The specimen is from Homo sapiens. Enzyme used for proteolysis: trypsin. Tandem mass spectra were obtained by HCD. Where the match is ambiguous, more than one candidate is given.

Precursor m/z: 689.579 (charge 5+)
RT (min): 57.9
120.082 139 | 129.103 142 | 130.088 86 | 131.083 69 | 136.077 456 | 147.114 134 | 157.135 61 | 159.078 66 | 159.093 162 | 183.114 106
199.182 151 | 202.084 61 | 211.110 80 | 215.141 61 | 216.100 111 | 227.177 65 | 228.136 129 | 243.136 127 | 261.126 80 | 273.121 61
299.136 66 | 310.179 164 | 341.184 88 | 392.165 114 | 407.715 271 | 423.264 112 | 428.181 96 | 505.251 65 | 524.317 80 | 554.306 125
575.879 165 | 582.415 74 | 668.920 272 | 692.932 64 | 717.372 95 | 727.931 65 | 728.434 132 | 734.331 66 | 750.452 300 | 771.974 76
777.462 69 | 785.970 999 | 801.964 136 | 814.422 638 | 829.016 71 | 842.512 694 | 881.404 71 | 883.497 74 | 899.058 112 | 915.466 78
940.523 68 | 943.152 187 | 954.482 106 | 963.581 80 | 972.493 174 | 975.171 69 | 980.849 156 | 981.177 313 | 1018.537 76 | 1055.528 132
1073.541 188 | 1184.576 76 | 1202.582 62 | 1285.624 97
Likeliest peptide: VRKVVKAQQLWYAIIESQTETGTPYMLYK
Est. probability: 99%
Mods: none | Molecular formula: C159H251N39O44S | Monoisotopic mass: 3442.8323 Da | Protein: Ribonucleoside-diphosphate reductase large subunit (RRM1, P23921) | Residues: 380-408 | Species: Homo sapiens | Measured neutral mass: 3442.859 Da
Fragment ions: y1 147.114; y2 310.179; y3 423.264; y4 554.306; y5 717.372; y6 814.422; y6++ 407.715; y7 915.466; y8 972.493; y9 1073.541; y10 1202.582; b5 582.415; b10++ 575.879; b11++ 668.920; b12++ 750.452; b13++ 785.970; b13+++ 524.317; b14++ 842.512; b15++ 899.058; b16++ 963.581; y1-H2O 129.103; y1-NH3 130.088; y8-H2O 954.482; y9-H2O 1055.528; y10-H2O 1184.576; y11-H2O 1285.624; b2-NH3++ 120.082; b13-NH3++ 777.462; int(TG-CO) 131.083; int(TG) 159.078; int(II-CO) 199.182; int(IE-CO) 215.141; int(SQ) 216.100; int(II) 227.177; int(IE) 243.136; int(PY) 261.126; int(PYM) 392.165; int(PYML) 505.251; imm(Y) 136.077; imm(W) 159.093